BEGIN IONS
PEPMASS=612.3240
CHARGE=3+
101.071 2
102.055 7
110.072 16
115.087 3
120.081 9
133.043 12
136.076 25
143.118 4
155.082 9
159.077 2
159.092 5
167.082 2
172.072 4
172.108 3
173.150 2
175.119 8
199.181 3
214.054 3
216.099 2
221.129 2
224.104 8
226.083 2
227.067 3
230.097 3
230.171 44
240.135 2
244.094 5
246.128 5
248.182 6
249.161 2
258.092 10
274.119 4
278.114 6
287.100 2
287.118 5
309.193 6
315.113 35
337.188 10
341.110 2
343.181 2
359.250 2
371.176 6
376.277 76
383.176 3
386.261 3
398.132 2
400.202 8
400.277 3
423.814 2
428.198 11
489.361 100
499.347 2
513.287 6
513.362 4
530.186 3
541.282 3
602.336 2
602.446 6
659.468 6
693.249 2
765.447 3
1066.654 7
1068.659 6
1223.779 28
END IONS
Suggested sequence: GPC[+57.0215]IIYNEDNGIIK[+229.1629]
Certainty: 0.99
Calculated monoisotopic mass: 1833.9498 Da; Mass error: +0.2 ppm; Cleavages seen: 8 of 13; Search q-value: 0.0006; Protein: Large ribosomal subunit protein uL4 (RPL4, P36578); Protein positions: 206-219; Protein's organism: Homo sapiens; Order not fixed by the main ion series: G1-P2, Y6-N10
Identified fragments: immonium E = 102.06 | immonium C(cam) = 133.04 | immonium Y = 136.08 | b2+ = 155.08 | int. NG = 172.07 | int. NE-CO = 216.10 | int. NE-H2O = 226.08 | int. PC[+57.0215]-CO = 230.10 | tag ion = 230.17 | int. NE = 244.09 | int. PC[+57.0215] = 258.09 | int. YN = 278.11 | int. DNG = 287.10 | a3+ = 287.12 | b3+ = 315.11 | y1-NH3+ = 359.25 | int. PC[+57.0215]I = 371.18 | y1+ = 376.28 | a4+ = 400.20 | b4+ = 428.20 | y2+ = 489.36 | a5+ = 513.29 | b5+ = 541.28 | y3+ = 602.45 | y4+ = 659.47

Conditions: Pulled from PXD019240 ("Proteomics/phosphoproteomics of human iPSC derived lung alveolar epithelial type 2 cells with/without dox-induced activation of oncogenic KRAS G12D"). Species of origin: Homo sapiens. Recorded for this sample: strain: iPSC line with NKX2-1 GFP and SFTPC tdTomato reporters; material: iPSC-derived alveolar epithelial type 2 cells; genotype: doxycycline-inducible KRAS G12D in AAVS1; extract: whole proteome; tmt mix: doxycycline vs vehicle. The digesting enzyme was trypsin. Instrument for these spectra: Q Exactive HF-X. Fragment m/z values are singly charged equivalents where a charge could be assigned, and as recorded otherwise.